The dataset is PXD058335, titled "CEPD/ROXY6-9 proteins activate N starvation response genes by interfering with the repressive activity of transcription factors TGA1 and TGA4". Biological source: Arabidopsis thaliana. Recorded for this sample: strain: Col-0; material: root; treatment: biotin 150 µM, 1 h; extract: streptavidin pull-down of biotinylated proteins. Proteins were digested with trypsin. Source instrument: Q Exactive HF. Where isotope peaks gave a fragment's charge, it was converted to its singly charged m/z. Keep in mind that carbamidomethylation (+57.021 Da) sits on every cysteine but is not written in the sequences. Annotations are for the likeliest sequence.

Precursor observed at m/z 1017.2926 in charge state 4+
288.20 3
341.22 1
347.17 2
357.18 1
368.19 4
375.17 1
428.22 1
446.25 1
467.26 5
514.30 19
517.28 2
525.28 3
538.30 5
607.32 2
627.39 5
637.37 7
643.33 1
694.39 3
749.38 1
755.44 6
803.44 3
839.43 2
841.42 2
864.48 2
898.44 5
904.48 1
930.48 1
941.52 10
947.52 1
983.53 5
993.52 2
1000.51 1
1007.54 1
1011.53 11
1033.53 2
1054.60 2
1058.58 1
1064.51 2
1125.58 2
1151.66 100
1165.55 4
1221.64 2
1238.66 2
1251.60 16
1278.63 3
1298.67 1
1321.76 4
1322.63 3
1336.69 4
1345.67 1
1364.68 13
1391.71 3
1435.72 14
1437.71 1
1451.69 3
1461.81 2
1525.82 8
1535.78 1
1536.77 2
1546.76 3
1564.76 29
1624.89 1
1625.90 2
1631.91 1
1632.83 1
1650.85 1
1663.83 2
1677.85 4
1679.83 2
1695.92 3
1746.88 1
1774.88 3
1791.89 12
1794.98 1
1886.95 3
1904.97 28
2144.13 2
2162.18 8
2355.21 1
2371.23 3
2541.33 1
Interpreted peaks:
  288.20 y2
  514.30 y4
  755.44 y6
  941.52 y7
  1054.60 y8
  1151.66 y9
  1321.76 y11
  1525.82 y13
  1624.89 y14
  1695.92 y15
  2162.18 y20
  341.22 b3
  607.32 b5
  803.44 b7
  904.48 b8
  1033.53 b9
  1251.60 b10
  1364.68 b11
  1435.72 b12
  1564.76 b13
  1677.85 b14
  839.43 b14++
  1791.89 b15
  1904.97 b16
  2371.23 b21
  1221.64 b22++
  2541.33 b23
  1461.81 y13-CH4SO
  1546.76 b13-H2O
  1774.88 b15-NH3
  1886.95 b16-H2O
  1336.69 a11
  1536.77 a13
  357.18 int(QVE)
  368.19 int(PAAQ)
  375.17 int(AVGM(ox))
  467.26 int(PAAQV)
  525.28 int(PLWQ)
  538.30 int(PAAQVA)
  1625.90 y14 isotope
What it could be:
1. LQVEHPVTEW(diox)IAEINLPAAQVAVGM(ox)GIPLWQIPEIR | 0.45
2. LQVEHPVTEW(diox)IAEINLPAAQVAVGM(ox)GIPLWQIPELR | 0.45
Mass alone cannot separate the I and L versions.
Measured neutral mass: 4065.141 Da